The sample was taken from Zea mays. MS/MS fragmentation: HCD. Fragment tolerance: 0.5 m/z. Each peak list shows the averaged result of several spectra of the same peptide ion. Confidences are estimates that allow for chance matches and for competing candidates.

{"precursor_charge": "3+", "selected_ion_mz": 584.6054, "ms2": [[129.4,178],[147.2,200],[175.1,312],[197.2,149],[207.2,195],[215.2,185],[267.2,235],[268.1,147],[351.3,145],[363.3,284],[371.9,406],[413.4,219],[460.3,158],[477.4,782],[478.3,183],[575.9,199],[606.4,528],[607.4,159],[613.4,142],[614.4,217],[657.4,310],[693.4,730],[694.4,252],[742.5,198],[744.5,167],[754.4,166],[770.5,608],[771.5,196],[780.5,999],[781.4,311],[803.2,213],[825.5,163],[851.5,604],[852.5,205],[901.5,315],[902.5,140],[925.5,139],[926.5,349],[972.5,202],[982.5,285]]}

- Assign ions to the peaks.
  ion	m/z
y1	175.1
a2	207.2
y3	363.3
y4-NH3	460.3
y4	477.4
y4 isotope	478.3
y5	606.4
y5 isotope	607.4
b6	657.4
y6	693.4
y6 isotope	694.4
a7	742.5
b7	770.5
b7 isotope	771.5
y7	780.5
y7 isotope	781.4
y15^2	803.2
y8	851.5
y8 isotope	852.5
b8	901.5
b8 isotope	902.5
b9	972.5
y9	982.5

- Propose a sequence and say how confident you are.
  - FSLDHGIMASSENSTR	99%

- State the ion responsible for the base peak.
  The peak at m/z 780.5 belongs to y7, i.e. the last 7 residues (SSENSTR), charge 1+.

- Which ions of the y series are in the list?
  y1, y3, y4, y5, y6, y7, y8, y9 and y15.

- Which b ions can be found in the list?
  b6, b7, b8 and b9.